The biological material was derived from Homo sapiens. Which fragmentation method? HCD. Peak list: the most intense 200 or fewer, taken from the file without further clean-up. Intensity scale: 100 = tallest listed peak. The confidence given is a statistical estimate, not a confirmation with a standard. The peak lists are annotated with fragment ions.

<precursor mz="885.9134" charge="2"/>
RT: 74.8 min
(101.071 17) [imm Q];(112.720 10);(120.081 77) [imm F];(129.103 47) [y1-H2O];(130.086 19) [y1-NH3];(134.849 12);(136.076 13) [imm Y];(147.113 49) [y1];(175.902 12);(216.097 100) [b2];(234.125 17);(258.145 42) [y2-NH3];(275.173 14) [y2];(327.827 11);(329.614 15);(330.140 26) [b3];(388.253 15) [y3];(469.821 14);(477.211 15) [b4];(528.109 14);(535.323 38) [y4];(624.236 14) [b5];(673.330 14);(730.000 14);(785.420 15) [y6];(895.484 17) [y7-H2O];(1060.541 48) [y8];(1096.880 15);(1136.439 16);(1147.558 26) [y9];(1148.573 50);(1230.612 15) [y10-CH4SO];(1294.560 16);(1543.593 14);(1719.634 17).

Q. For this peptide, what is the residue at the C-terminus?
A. Residue: lysine (K).

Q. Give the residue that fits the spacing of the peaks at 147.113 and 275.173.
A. The distance between the peaks is 128.060, which fits the residue mass of glutamine (Q), 128.059.

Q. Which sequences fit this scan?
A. TNNFM(ox)SFQSYFLQK [very high, 99%]